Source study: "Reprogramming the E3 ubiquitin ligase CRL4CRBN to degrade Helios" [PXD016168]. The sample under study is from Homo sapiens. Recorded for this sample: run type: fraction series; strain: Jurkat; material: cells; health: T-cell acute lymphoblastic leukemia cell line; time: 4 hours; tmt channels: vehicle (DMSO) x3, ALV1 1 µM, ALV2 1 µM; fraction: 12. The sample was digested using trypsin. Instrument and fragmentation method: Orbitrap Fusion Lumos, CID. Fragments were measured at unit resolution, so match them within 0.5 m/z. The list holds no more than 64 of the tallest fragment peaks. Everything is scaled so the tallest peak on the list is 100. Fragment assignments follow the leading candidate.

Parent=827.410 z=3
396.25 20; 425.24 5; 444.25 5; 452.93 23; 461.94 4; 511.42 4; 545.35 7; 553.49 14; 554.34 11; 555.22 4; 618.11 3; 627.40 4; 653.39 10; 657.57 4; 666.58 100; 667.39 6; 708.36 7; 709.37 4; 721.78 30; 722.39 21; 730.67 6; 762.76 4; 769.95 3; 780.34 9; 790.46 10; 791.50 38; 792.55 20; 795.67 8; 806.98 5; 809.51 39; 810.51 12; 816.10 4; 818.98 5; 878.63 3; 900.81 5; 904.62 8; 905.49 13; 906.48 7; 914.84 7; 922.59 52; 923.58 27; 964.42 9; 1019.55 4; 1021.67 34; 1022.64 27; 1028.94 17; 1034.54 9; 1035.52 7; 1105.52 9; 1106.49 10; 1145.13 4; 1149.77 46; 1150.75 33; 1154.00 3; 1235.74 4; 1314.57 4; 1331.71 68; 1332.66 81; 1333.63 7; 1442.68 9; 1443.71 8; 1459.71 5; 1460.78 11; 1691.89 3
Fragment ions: 425.24 y3; 444.25 b2; 545.35 b3; 553.49 y9²⁺; 554.34 y4; 555.22 y4 M+1; 618.11 y10²⁺; 653.39 y5; 666.58 y11²⁺; 708.36 b4; 709.37 b4 M+1; 730.67 y12²⁺; 780.34 y13²⁺; 790.46 y6; 791.50 b5-H2O; 792.55 b5-H2O M+1; 809.51 b5; 810.51 b5 M+1; 904.62 b6-H2O; 905.49 y7; 906.48 y7 M+1; 922.59 b6; 923.58 b6 M+1; 964.42 b15²⁺; 1021.67 b7; 1022.64 b7 M+1; 1028.94 b16²⁺; 1034.54 y8; 1035.52 y8 M+1; 1105.52 y9; 1149.77 b8; 1150.75 b8 M+1; 1331.71 y11; 1442.68 y12-NH3; 1443.71 y12-NH3 M+1; 1459.71 y12
Rank 1: (tmt)-VDTYTLVQPEAEDHVESYR 0.99
Molecular formula: C106[13C]4H167N26[15N]O38
Calculated mass: 2479.2070 Da
Matched intensity: 70%
Cleavages seen: 15 of 18
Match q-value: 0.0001
Protein match: NFX1-type zinc finger-containing protein 1 (ZNFX1, Q9P2E3)
Position in protein: 316-334
Organism: Homo sapiens